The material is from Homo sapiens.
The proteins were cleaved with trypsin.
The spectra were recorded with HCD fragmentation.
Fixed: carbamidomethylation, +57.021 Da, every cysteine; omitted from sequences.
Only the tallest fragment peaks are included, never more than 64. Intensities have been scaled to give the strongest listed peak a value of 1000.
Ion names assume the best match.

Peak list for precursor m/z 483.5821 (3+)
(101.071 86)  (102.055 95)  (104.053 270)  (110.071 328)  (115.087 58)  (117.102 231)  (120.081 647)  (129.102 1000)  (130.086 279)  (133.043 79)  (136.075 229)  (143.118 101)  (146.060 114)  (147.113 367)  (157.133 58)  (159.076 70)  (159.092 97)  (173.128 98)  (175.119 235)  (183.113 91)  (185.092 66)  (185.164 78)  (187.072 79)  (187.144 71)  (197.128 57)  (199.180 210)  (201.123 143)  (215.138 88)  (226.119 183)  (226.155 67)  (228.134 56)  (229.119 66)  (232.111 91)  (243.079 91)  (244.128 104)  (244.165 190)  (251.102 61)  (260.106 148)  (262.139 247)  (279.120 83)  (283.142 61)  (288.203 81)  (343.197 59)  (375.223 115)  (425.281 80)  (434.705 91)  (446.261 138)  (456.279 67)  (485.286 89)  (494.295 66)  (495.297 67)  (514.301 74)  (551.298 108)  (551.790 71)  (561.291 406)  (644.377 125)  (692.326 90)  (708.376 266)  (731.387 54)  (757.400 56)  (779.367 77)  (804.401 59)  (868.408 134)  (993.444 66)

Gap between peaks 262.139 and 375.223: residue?
A gap of 113.084 fits leucine or isoleucine (L/I), residue mass 113.084.

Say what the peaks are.
129.102 y_1-H2O | 561.291 y_5 | 147.113 y_1 | 130.086 y_1-NH3 | 104.053 imm. M | 262.139 y_2 | 201.123 a_2 | 446.261 y_4 | 375.223 y_3 | 244.128 y_2-H2O | 692.326 y_6 | 779.367 y_7 | 456.279 b_4 | 229.119 b_2 | 993.444 y_9 | 343.197 int DKV | 757.400 b_7

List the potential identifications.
{"LDKVVDSMDALDK": "almost certain"}